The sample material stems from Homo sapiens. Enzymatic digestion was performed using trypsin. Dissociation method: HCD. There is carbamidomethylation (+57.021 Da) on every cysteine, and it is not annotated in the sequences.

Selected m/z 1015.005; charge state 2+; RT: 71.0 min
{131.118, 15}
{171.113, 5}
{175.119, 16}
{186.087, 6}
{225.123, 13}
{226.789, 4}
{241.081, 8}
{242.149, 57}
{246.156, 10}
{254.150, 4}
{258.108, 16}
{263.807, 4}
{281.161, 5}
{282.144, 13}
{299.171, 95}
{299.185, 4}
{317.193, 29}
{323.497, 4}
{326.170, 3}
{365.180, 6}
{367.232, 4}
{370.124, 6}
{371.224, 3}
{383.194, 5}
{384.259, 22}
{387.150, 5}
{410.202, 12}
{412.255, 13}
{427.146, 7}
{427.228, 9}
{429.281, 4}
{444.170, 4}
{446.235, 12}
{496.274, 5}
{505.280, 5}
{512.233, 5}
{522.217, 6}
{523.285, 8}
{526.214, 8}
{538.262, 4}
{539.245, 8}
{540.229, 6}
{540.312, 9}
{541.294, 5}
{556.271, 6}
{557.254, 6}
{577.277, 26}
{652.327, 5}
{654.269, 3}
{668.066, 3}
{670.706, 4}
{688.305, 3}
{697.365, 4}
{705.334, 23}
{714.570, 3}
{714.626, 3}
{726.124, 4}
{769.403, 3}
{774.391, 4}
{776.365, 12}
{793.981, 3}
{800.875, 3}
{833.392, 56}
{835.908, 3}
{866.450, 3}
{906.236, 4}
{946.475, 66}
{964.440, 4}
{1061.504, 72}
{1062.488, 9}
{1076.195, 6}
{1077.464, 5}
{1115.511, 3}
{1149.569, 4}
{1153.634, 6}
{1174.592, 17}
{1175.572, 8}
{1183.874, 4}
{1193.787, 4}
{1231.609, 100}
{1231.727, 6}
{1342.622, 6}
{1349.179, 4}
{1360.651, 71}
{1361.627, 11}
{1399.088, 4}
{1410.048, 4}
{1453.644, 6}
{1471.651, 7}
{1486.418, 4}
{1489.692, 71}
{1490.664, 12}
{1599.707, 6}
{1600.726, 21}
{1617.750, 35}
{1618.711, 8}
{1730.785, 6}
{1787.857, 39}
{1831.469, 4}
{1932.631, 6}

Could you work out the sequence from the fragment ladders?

At charge 2+, a precursor m/z of 1015.005 gives a neutral mass of 2027.995 Da.

y ladder, read from the C-terminal end, beginning with water plus a proton (19.018):
y1 175.119: +156.101 = R
y2 246.156: +71.037 = A
y3 317.193: +71.037 = A
y4 446.235: +129.042 = E
y5 577.277: +131.042 = M
y6 705.334: +128.057 = Q
y7 776.365: +71.031 = A
y8 833.392: +57.027 = G
y9 946.475: +113.083 = L/I
y10 1061.504: +115.029 = D
y11 1174.592: +113.088 = L/I
y12 1231.609: +57.017 = G
y13 1360.651: +129.042 = E
y14 1489.692: +129.041 = E
y15 1617.750: +128.058 = Q
y17 1787.857: +170.107 = a gap consistent with A + V, or G + L/I
From: last y ion; to: whole peptide (MH+); difference: 241.15 = a gap consistent with L/I + Q

b series, N-terminal end first, starting from the mass of a proton (1.007):
b2 242.149: +241.142 = a gap consistent with L/I + Q
b3 299.171: +57.022 = G
b4 412.255: +113.084 = L/I
b5 540.312: +128.057 = Q

Reading, N- to C-terminus: [gap 241.142]GLQEEGLDLGAQMEAAR (unresolved stretches are given as masses). I and L are not distinguished.

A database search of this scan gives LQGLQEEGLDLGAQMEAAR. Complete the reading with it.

- LQ: calculated 241.143, observed 241.142
Its calculated mass is 2027.995 Da, and the precursor gives 2027.995.

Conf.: 0.99
What each peak is: y1 175.119, y2 246.156, y3 317.193, y4 446.235, y5 577.277, y6 705.334, y7 776.365, y8 833.392, y9 946.475, y10 1061.504, y11 1174.592, y12 1231.609, y13 1360.651, y14 1489.692, y15 1617.750, y17 1787.857, b2 242.149, b3 299.171, b4 412.255, b5 540.312, y3-18 299.185, y6-17 688.305, y15-17 1600.726, b2-17 225.123, b3-18 281.161, b3-17 282.144, b5-17 523.285, b6-17 652.327, a4 384.259, int GL 171.113, int QG 186.087, int QE 258.108, int QEE 387.150, int QGLQ 427.228, int QEEG 444.170